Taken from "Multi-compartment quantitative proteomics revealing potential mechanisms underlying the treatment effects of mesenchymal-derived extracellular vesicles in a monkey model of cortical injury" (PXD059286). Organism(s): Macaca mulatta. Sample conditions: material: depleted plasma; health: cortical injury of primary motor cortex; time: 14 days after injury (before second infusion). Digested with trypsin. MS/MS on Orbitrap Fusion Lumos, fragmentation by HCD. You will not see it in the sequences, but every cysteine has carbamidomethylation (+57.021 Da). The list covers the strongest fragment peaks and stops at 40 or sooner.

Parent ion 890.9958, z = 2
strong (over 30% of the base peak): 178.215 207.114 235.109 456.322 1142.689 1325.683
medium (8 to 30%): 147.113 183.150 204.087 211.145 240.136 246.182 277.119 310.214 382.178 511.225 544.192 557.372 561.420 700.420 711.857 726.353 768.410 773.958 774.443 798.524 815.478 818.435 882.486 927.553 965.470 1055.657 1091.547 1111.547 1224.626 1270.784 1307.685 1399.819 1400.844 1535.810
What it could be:
1) AYFEKSKEQLTPLVK (confident, 99%)
Formula: C83H133N19O24; Monoisotopic mass: 1779.9771 Da; Matched intensity: 82%; Bond coverage: 13 of 14; Residues the ladder does not order: A1-Y2
Labelled peaks: y1 (147.113), internal PL-CO (183.150), a2 (207.114), internal PL (211.145), b2 (235.109), y2 (246.182), internal FE (277.119), internal PLV (310.214), b3 (382.178), y4 (456.322), b4 (511.225), y5 (557.372), y12²⁺ (700.420), b12²⁺ (711.857), b6 (726.353), b13²⁺ (768.410), y13²⁺ (773.958), y7 (798.524), parent-NH3²⁺ (882.486), y8 (927.553), b8-H2O (965.470), y9 (1055.657), b9 (1111.547), y10 (1142.689), b10 (1224.626), y11 (1270.784), b11-H2O (1307.685), b11 (1325.683), y12 (1399.819), b13 (1535.810)